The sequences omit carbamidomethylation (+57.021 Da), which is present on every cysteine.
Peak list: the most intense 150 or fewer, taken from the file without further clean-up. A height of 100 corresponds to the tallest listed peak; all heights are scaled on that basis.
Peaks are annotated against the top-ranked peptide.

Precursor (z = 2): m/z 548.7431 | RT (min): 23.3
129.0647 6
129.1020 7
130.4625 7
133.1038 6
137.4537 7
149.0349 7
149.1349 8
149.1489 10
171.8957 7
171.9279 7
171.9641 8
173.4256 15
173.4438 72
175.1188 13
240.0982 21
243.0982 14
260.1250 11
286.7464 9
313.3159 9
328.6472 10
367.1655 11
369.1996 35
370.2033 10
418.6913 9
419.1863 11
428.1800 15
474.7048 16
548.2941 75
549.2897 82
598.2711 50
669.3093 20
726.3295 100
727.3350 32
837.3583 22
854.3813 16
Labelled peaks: y1 = 175.1188, y3 = 369.1996, y6 = 598.2711, y7 = 669.3093, y8 = 726.3295, y9 = 854.3813, b2 = 243.0982, b4 = 428.1800, y9-NH3 = 837.3583, y9-H2O++ = 418.6913, y9-NH3++ = 419.1863, GA internal = 129.0647, y3 13C = 370.2033, y8 13C = 727.3350
ID: [Acetyl]-AEQGAGGDGHR
Assignment confidence: high
Close rivals: none close
Modified residues: acetylation on the N-terminus
Elemental formula: C42H65N17O18
Theoretical neutral mass: 1095.4693 Da
Error: +2.1 ppm
Bonds covered: 6 of 10
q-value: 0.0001
Source protein: Ensconsin (Map7, O88735)
Protein positions: 2-12
Neutral mass: 1095.472 Da

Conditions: organism=Mus musculus. Recorded for this sample: material: testis lysate; treatment: SLX/SLXL1 antibody immunoprecipitation. Protease used: trypsin. Precursor fragmentation: HCD.